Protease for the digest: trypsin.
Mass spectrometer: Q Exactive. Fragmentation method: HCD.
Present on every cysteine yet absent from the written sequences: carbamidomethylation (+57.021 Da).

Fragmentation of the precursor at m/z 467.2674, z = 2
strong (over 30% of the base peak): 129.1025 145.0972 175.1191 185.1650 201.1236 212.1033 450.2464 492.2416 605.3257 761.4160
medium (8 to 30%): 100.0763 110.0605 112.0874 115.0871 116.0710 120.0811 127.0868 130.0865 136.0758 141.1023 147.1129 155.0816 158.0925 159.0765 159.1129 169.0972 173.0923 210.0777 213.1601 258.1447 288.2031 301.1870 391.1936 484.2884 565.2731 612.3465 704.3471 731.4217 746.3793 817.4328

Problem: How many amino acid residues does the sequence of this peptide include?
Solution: Length: 7 residues.

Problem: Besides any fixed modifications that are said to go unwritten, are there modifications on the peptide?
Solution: The answer is no.

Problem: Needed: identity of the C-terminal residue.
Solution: R (arginine).

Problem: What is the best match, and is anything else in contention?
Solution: VLRDQFR (0.99)

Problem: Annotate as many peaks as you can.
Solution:
175.12	y1
450.25	y3
565.27	y4
213.16	b2
484.29	b4
612.35	b5
158.09	y1-NH3
704.35	y5-NH3
817.43	y6-NH3
185.17	a2
112.09	immonium R-NH3
120.08	immonium F
Looks chimeric with: ATGVLTTDR, charge 2, m/z 467.25; its peaks: b2 173.09, y3 391.19, y4 492.24, y5 605.33, y7 761.42